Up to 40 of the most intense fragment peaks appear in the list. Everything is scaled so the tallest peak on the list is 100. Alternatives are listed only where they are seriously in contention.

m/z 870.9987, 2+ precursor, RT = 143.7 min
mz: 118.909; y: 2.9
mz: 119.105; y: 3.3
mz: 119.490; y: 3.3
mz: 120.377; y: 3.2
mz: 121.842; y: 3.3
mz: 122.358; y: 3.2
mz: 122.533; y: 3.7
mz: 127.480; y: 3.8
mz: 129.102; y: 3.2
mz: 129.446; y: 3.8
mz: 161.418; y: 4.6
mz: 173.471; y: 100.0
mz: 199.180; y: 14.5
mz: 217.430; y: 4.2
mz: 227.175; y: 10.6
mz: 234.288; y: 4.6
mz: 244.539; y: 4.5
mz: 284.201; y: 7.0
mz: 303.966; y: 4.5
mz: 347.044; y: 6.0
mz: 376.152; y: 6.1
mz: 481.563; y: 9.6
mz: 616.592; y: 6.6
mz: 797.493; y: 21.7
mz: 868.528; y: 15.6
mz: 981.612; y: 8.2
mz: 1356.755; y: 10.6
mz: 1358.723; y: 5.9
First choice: ILGTPDYLAPELLLGR - fairly high, 90%
Elemental formula: C81H133N19O23
Calculated monoisotopic mass: 1739.9822 Da
Error: +0.4 ppm
Bond coverage: 6 of 15
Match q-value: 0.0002
Source protein: Serine/threonine-protein kinase greatwall (MASTL, Q96GX5)
Location: 738-753
Taxon: Homo sapiens
Order not shown by the fragments: P5-Y7, P10-R16
Fragment matches:
797.493 → y7
868.528 → y8 +A
981.612 → y9 +L
1356.755 → y12 +PDY
227.175 → b2 +IL
284.201 → b3 +G
199.180 → a2
376.152 → internal-PDY

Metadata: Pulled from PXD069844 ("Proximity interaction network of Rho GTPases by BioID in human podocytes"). The sample under study is from Homo sapiens. Experimental condition: material: immortalized podocytes, streptavidin pulldown. For digestion, trypsin was used. Mass spectrometer used: Orbitrap Fusion.